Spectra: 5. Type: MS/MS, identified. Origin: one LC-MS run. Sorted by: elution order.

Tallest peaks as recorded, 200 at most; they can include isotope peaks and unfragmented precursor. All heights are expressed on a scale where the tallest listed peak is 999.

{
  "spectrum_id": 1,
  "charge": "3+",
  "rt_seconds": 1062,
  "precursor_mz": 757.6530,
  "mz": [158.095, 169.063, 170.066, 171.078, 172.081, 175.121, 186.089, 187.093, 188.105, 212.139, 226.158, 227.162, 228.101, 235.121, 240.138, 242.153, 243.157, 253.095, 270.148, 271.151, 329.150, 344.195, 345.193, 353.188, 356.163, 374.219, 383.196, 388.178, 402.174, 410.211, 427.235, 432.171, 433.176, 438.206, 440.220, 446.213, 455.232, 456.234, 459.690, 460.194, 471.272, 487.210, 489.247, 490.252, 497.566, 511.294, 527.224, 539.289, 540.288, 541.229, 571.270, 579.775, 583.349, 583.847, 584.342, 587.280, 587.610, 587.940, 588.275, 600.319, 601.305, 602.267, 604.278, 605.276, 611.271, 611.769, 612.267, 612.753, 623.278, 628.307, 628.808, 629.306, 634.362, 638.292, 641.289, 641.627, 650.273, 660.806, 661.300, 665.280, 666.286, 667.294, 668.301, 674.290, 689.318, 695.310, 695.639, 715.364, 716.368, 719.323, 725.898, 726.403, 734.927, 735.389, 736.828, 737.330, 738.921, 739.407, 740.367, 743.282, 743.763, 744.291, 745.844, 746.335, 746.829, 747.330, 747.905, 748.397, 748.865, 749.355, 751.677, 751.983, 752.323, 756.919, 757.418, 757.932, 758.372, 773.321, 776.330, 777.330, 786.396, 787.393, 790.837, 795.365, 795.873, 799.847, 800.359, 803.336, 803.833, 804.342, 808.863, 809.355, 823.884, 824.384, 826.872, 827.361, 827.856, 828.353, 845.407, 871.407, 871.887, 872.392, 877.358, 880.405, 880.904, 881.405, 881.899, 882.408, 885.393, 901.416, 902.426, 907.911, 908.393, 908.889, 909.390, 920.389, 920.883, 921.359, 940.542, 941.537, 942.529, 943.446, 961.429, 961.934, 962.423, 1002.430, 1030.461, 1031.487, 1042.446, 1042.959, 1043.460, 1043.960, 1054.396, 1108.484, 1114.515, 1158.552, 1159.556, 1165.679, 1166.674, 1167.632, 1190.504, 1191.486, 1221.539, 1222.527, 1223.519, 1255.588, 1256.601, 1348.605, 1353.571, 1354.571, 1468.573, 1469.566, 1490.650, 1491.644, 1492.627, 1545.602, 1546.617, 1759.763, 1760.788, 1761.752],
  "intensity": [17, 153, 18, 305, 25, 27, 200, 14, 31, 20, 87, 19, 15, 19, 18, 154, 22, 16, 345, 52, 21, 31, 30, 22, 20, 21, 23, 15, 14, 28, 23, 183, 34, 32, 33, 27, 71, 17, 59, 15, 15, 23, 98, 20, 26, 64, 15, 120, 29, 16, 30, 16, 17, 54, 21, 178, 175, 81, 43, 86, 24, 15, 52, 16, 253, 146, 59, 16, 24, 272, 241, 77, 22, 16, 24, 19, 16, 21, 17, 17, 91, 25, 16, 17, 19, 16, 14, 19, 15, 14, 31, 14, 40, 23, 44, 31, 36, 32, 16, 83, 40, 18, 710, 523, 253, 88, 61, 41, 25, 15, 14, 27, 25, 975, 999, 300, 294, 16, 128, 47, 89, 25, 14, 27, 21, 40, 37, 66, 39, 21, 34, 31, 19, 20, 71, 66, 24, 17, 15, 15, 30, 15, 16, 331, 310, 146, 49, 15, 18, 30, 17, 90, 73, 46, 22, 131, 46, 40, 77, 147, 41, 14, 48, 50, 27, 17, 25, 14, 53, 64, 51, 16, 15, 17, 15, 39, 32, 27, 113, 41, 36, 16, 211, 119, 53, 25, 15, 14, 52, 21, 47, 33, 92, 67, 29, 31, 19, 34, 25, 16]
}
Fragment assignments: {"175.121": "y1", "374.219": "y3", "600.319": "y5", "786.396": "y6", "901.416": "y7", "1030.461": "y8", "1190.504": "y9", "1353.571": "y10", "1468.573": "y11", "920.389": "y14^2", "432.171": "b3", "666.286": "b5", "803.336": "b6", "402.174": "b6^2", "459.690": "b7^2", "541.229": "b8^2", "743.282": "b11^2", "158.095": "y1-NH3", "638.292": "a5", "751.983": "precursor-NH3^3", "433.176": "b3 13C", "460.194": "b7^2 13C", "667.294": "b5 13C", "668.301": "b5 13C2", "752.323": "precursor-NH3^3 13C", "787.393": "y6 13C", "804.342": "b6 13C", "902.426": "y7 13C", "920.883": "y14^2 13C", "1354.571": "y10 13C", "1469.566": "y11 13C"}
Sequence: C[+57.0215]RDPHHDYC[+57.0215]EDWPEAQR, 90%

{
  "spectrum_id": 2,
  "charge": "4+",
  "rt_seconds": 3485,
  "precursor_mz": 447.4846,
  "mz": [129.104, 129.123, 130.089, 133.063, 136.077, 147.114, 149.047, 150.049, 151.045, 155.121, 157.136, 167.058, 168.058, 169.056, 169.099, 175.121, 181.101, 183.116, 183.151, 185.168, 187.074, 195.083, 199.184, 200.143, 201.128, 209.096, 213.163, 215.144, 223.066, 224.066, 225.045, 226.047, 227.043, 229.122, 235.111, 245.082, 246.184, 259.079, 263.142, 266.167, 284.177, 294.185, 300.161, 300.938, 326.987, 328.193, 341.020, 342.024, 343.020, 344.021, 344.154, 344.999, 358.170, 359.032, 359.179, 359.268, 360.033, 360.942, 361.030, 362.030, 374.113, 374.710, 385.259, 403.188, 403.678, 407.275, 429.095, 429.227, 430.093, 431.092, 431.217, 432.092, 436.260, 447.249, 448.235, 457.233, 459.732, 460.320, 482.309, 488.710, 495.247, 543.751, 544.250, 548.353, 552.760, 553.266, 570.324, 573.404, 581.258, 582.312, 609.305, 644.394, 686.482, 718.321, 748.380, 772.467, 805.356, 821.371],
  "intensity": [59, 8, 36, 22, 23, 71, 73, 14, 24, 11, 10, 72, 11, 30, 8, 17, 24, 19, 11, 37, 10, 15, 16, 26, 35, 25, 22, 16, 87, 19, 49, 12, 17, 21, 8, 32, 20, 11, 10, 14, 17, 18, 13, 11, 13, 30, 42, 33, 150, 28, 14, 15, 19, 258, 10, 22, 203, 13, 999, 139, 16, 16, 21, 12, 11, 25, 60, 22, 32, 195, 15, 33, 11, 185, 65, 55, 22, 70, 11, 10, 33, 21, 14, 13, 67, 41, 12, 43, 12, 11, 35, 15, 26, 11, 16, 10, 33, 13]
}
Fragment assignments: {"147.114": "y1", "284.177": "y2", "581.258": "y4", "718.321": "y5", "805.356": "y6", "403.188": "y6^2", "459.732": "y7^2", "495.247": "y8^2", "552.760": "y9^2", "609.305": "y10^2", "213.163": "b2", "328.193": "b3", "457.233": "b4", "570.324": "b5", "129.104": "y1-H2O", "130.089": "y1-NH3", "266.167": "y2-H2O", "543.751": "y9-H2O^2", "185.168": "a2", "544.250": "y9-H2O^2 13C", "553.266": "y9^2 13C"}
Sequence: IVDEILDALSHC[+57.0215]HHK, 90%

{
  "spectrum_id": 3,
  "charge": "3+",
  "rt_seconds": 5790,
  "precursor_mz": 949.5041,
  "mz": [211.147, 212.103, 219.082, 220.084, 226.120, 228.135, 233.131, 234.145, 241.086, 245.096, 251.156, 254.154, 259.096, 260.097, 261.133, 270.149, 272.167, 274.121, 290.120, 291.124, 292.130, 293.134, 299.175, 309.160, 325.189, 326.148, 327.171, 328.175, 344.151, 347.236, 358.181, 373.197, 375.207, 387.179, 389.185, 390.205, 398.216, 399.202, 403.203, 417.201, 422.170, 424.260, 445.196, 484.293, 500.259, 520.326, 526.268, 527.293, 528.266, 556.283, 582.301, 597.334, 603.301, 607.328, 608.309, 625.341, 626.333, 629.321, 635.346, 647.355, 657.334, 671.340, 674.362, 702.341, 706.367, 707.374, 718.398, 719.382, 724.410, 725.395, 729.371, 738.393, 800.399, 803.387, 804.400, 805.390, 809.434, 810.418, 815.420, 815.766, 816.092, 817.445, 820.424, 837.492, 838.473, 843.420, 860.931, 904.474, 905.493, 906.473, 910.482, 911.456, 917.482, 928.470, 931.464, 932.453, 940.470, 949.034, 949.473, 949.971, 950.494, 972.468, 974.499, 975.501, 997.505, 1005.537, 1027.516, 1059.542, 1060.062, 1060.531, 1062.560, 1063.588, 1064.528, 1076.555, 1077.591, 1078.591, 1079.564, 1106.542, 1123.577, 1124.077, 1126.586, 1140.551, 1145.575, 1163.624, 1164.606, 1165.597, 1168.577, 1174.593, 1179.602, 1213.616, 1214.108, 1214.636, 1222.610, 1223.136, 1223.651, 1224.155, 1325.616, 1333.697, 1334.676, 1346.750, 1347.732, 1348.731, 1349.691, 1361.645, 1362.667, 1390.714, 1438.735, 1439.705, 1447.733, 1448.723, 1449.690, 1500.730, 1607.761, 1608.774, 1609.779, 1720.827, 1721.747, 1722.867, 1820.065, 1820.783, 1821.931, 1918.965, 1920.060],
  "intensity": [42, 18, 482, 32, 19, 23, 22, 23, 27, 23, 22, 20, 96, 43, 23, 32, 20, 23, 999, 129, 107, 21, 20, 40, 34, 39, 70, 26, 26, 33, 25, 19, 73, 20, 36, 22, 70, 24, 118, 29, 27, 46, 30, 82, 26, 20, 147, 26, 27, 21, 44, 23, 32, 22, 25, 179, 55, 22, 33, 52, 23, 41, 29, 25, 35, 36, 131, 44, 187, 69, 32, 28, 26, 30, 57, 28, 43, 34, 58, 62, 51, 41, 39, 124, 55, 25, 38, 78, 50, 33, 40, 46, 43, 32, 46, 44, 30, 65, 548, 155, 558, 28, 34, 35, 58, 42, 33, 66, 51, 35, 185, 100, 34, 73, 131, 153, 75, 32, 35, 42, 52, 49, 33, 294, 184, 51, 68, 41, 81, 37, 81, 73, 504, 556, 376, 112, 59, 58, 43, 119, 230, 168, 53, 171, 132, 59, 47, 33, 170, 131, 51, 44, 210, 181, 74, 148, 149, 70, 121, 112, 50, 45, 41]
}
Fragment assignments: {"234.145": "y2", "484.293": "y4", "647.355": "y5", "718.398": "y6", "817.445": "y7", "904.474": "y8", "1005.537": "y9", "1062.560": "y10", "1163.624": "y11", "582.301": "y11^2", "1333.697": "y13", "1390.714": "y14", "1447.733": "y15", "1607.761": "y16", "804.400": "y16^2", "1720.827": "y17", "860.931": "y17^2", "910.482": "y18^2", "1918.965": "y19", "1059.542": "y21^2", "1123.577": "y22^2", "1222.610": "y24^2", "219.082": "b2", "290.120": "b3", "403.203": "b4", "500.259": "b5", "800.399": "b8", "928.470": "b9", "1027.516": "b10", "1126.586": "b11", "1145.575": "y11-H2O", "1213.616": "y24-H2O^2", "1214.108": "y24-NH3^2", "1438.735": "b14-H2O", "1439.705": "b14-NH3", "375.207": "a4", "274.121": "IC[+57.0215] internal", "220.084": "b2 13C", "291.124": "b3 13C", "1124.077": "y22^2 13C", "1608.774": "y16 13C", "1609.779": "y16 13C2"}
Sequence: SMALPTQAQVVIC[+57.0215]GGGITGTSVAYHLSK, 99%

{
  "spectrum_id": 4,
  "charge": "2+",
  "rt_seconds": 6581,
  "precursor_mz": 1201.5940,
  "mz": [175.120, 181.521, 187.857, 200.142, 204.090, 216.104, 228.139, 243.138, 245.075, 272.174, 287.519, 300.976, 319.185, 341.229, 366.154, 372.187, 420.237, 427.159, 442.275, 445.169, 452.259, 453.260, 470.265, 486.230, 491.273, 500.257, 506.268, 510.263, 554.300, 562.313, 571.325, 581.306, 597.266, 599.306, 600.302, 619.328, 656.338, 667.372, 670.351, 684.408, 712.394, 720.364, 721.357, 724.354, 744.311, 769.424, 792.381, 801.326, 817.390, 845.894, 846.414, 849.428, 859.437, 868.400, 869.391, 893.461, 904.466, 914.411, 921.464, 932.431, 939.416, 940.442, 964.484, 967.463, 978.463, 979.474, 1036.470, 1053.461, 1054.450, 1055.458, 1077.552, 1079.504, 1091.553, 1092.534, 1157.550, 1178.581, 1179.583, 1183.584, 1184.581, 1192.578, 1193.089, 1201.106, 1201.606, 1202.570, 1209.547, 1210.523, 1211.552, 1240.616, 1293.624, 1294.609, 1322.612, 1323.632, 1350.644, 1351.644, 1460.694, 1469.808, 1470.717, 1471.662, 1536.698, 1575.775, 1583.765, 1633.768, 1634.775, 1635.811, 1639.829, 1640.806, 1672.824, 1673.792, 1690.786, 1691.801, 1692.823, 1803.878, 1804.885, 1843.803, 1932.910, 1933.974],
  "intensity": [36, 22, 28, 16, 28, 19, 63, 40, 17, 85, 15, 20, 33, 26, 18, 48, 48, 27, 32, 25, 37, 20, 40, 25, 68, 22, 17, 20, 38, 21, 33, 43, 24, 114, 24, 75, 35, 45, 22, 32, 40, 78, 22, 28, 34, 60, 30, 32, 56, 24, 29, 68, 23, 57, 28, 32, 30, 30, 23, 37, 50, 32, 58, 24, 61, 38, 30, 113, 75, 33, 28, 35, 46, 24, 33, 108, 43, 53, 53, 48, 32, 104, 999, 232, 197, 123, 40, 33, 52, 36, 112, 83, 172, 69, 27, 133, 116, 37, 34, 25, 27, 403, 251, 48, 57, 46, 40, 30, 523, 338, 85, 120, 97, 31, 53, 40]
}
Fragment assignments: {"175.120": "y1", "619.328": "y7", "720.364": "y8", "849.428": "y9", "978.463": "y10", "1091.553": "y11", "1178.581": "y12", "1350.644": "y14", "1536.698": "y15", "1633.768": "y16", "817.390": "y16^2", "1690.786": "y17", "845.894": "y17^2", "1803.878": "y18", "1932.910": "y19", "228.139": "b3", "341.229": "b4", "470.265": "b5", "599.306": "b6", "712.394": "b7", "769.424": "b8", "1673.792": "y17-NH3", "1079.504": "y21-NH3^2", "1157.550": "y23-NH3^2", "452.259": "b5-H2O", "581.306": "b6-H2O", "1293.624": "b13-H2O", "200.142": "a3", "1192.578": "precursor-H2O^2", "453.260": "b5-H2O 13C", "979.474": "y10 13C", "1179.583": "y12 13C", "1193.089": "precursor-H2O^2 13C", "1351.644": "y14 13C", "1634.775": "y16 13C", "1691.801": "y17 13C", "1804.885": "y18 13C"}
Sequence: AGVLEELGPWGDSLEETGAATGSR, 90%

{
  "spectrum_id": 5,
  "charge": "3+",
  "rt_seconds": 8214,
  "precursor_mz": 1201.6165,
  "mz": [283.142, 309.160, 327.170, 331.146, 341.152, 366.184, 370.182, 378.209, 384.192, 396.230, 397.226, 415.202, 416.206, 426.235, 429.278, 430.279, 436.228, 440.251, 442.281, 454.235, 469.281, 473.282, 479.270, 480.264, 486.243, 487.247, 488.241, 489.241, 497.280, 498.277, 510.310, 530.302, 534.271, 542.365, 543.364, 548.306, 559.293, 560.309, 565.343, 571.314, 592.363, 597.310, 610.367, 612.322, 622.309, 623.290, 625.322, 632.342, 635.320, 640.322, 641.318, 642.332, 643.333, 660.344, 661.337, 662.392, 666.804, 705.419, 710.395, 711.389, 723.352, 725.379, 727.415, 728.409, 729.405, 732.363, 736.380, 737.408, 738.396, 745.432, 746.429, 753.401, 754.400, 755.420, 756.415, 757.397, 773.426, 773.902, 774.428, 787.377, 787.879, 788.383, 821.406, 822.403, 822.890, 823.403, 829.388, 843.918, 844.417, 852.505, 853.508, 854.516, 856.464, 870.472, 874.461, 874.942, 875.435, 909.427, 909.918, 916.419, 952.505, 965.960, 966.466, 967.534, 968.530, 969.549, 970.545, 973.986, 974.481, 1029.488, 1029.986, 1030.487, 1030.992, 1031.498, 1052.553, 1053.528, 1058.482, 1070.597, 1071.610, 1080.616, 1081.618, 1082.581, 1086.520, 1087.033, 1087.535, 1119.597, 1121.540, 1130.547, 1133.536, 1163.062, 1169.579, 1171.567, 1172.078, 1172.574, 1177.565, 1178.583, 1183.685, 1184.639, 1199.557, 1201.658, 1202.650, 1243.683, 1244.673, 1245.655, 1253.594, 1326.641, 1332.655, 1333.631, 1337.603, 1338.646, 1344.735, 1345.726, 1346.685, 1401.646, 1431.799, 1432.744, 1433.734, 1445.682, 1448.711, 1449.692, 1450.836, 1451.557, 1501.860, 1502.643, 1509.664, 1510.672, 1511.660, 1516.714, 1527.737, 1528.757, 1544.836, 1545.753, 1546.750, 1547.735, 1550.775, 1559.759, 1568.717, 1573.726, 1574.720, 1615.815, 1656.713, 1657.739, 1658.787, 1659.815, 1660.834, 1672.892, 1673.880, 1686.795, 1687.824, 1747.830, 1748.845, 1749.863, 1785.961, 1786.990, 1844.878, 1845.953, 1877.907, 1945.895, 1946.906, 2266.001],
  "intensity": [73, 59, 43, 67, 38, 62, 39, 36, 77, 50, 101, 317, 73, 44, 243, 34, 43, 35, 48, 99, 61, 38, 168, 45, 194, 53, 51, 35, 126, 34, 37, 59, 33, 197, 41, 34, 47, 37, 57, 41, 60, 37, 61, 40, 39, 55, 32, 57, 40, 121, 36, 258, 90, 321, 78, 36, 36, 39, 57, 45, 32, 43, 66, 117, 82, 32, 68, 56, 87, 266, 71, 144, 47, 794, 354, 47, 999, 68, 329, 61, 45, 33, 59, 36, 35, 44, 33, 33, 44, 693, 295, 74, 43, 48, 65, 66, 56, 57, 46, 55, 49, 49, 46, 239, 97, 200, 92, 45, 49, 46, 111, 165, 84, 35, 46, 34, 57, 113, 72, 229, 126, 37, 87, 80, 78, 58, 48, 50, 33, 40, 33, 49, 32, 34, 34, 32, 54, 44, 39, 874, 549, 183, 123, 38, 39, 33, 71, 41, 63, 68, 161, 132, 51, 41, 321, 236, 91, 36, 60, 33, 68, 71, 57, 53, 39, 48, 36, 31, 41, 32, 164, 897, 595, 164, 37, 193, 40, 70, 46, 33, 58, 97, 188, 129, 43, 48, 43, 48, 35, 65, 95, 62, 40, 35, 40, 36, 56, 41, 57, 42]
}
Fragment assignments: {"442.281": "y4", "571.314": "y5", "852.505": "y8", "967.534": "y9", "1080.616": "y10", "1243.683": "y11", "1344.735": "y12", "1544.836": "y14", "1672.892": "y15", "1785.961": "y16", "1687.824": "y31^2", "415.202": "b3", "486.243": "b4", "725.379": "b7", "1401.646": "b13", "909.427": "b17^2", "965.960": "b18^2", "1029.986": "b19^2", "1086.520": "b20^2", "1550.775": "y29-NH3^2", "1121.540": "b21-NH3^2", "1171.567": "b22-H2O^2", "1253.594": "b23-NH3^2", "378.209": "TYL internal", "489.241": "YLDP internal", "416.206": "b3 13C", "487.247": "b4 13C", "853.508": "y8 13C", "854.516": "y8 13C2", "966.466": "b18^2 13C", "968.530": "y9 13C", "1030.487": "b19^2 13C", "1030.992": "b19^2 13C2", "1031.498": "b19^2 13C3", "1081.618": "y10 13C", "1172.078": "b22-H2O^2 13C", "1172.574": "b22-H2O^2 13C2"}
Sequence: DLWAPAADTHEGHITSDLQLSTYLDPALELGPR, 90%

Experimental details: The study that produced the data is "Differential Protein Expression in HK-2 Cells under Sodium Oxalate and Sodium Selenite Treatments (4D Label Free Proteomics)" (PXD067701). The sample is from Homo sapiens. Sample details: strain: HK-2; material: cells; treatment: sodium oxalate. The protein sample was treated with trypsin for digestion. Instrument: Q Exactive (fragmentation by HCD).